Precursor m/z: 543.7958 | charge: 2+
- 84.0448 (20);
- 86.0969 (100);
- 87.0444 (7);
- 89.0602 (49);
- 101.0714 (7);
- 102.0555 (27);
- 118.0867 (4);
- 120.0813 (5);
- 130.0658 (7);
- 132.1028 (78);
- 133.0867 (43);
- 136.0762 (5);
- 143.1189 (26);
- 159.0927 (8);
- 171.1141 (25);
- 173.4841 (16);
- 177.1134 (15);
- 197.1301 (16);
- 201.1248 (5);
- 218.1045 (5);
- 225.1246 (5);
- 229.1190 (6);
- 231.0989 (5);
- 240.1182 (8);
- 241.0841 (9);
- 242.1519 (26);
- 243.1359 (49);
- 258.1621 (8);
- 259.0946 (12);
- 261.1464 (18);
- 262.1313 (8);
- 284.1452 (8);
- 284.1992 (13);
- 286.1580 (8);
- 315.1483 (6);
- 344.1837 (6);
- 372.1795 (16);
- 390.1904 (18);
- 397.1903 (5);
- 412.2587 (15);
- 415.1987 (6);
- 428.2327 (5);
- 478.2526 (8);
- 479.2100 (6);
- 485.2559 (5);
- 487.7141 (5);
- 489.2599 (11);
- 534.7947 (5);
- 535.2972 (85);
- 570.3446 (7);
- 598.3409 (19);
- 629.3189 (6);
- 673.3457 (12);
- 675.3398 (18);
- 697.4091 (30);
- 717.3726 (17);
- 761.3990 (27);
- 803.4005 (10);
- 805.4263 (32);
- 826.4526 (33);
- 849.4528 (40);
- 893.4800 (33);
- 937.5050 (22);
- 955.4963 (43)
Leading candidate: AVLQWVEEL - high, 99%
Error: +1.2 ppm
Matched intensity: 58%
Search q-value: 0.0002
Protein match: Bromodomain adjacent to zinc finger domain protein 2A (BAZ2A, Q9UIF9)
Residues: 1516-1524
Protein's organism: Homo sapiens
Fragment annotation:
- 84.0448 (20) = immonium E-H2O;
- 86.0969 (100) = immonium L/I;
- 87.0444 (7) = ?;
- 89.0602 (49) = ?;
- 101.0714 (7) = immonium Q;
- 102.0555 (27) = immonium E;
- 118.0867 (4) = ?;
- 120.0813 (5) = ?;
- 130.0658 (7) = ?;
- 132.1028 (78) = y1;
- 133.0867 (43) = ?;
- 136.0762 (5) = ?;
- 143.1189 (26) = a2;
- 159.0927 (8) = immonium W;
- 171.1141 (25) = b2;
- 173.4841 (16) = ?;
- 177.1134 (15) = ?;
- 197.1301 (16) = ?;
- 201.1248 (5) = internal VE-CO;
- 218.1045 (5) = ?;
- 225.1246 (5) = ?;
- 229.1190 (6) = internal VE;
- 231.0989 (5) = internal EE-CO;
- 240.1182 (8) = ?;
- 241.0841 (9) = internal EE-H2O;
- 242.1519 (26) = internal LQ;
- 243.1359 (49) = y2-H2O;
- 258.1621 (8) = internal WV-CO;
- 259.0946 (12) = internal EE;
- 261.1464 (18) = y2;
- 262.1313 (8) = ?;
- 284.1452 (8) = ?;
- 284.1992 (13) = b3;
- 286.1580 (8) = internal WV;
- 315.1483 (6) = internal QW;
- 344.1837 (6) = ?;
- 372.1795 (16) = y3-H2O;
- 390.1904 (18) = y3;
- 397.1903 (5) = internal WVE-H2O;
- 412.2587 (15) = b4;
- 415.1987 (6) = internal WVE;
- 428.2327 (5) = internal LQW;
- 478.2526 (8) = ?;
- 479.2100 (6) = ?;
- 485.2559 (5) = ?;
- 487.7141 (5) = ?;
- 489.2599 (11) = y4;
- 534.7947 (5) = precursor-H2O^2+;
- 535.2972 (85) = ?;
- 570.3446 (7) = a5;
- 598.3409 (19) = b5;
- 629.3189 (6) = ?;
- 673.3457 (12) = ?;
- 675.3398 (18) = y5;
- 697.4091 (30) = b6;
- 717.3726 (17) = ?;
- 761.3990 (27) = ?;
- 803.4005 (10) = y6;
- 805.4263 (32) = ?;
- 826.4526 (33) = b7;
- 849.4528 (40) = ?;
- 893.4800 (33) = ?;
- 937.5050 (22) = ?;
- 955.4963 (43) = b8

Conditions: The sample was obtained from Homo sapiens. The sample: run type: fraction series; strain: SK-N-MC expressing HLA-A*02:01; material: cells; health: Ewing sarcoma; treatment: interferon gamma; dose: 100 IU/mL; time: 24 h; extract: HLA class I peptides (bb7.2 immunoprecipitation); fraction: 2. The spectra come from peptides that were not subjected to protease digestion. Peptides were fragmented with HCD and the spectra were recorded on Orbitrap Fusion.